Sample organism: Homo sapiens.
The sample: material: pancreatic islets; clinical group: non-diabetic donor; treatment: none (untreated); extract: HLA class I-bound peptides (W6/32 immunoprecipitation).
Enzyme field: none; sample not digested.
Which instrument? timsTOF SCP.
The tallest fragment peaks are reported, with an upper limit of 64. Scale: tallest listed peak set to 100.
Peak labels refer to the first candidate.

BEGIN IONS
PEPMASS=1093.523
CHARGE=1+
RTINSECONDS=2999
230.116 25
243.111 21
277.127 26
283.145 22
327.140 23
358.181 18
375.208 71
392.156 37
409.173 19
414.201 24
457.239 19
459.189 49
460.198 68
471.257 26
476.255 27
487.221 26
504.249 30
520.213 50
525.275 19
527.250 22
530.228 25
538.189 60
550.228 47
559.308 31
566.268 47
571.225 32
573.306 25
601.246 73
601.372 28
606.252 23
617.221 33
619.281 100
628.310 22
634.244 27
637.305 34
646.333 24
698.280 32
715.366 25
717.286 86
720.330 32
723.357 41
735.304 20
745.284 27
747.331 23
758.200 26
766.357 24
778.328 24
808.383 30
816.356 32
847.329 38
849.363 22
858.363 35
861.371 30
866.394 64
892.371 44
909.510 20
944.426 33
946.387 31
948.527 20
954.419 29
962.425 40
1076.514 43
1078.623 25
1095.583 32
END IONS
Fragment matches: 866.394 y7; 375.208 b3; 504.249 b4; 619.281 b5; 747.331 b6; 861.371 b7; 962.425 b8; 457.239 y4-H2O; 849.363 y7-NH3; 487.221 b4-NH3; 601.246 b5-H2O; 944.426 b8-H2O; 476.255 a4; 1076.514 precursor-NH3; 459.189 internal DQNT; 520.213 internal FEDQ
Proposed peptides:
1. NLFEDQNTL (prob. 99%)
Modified residues: none
Calculated mass: 1092.5088 Da
Explained intensity: 32%
Cleavages seen: 7 of 8
Observed mass: 1092.516 Da
Order taken from the database: N1-L2